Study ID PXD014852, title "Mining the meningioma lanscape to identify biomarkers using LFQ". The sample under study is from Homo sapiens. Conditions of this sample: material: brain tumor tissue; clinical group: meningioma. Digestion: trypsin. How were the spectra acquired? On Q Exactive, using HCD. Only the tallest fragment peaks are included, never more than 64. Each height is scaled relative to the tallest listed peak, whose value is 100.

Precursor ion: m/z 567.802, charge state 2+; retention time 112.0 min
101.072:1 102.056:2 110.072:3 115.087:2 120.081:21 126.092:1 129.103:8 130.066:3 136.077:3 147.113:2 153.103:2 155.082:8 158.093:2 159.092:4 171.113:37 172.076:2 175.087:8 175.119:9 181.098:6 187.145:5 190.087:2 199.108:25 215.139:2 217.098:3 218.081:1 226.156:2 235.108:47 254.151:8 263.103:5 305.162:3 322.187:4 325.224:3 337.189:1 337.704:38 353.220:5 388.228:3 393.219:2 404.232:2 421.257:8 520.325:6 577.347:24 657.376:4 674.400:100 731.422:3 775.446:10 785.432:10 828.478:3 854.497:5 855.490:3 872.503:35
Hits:
* DFPTPGVVFR (99%)
Modifications: none
Formula: C54H79N13O14
Protein: Adenine phosphoribosyltransferase (APRT, P07741)
Termini: one end was not made by the enzyme
Order not shown by the fragments: D1-F2
Fragment annotation:
imm. F: 120.081
internal PG: 155.082
y1-NH3: 158.093
internal PT-CO: 171.113
y1: 175.119
internal PT-H2O: 181.098
internal PT: 199.108
a2: 235.108
internal PGV: 254.151
b2: 263.103
y2-NH3: 305.162
y2: 322.187
y6^2: 337.704
internal PGVV: 353.220
y7^2: 388.228
y3-NH3: 404.232
y3: 421.257
y4: 520.325
y5: 577.347
y6-NH3: 657.376
y6: 674.400
y7: 775.446
y8-H2O: 854.497
y8: 872.503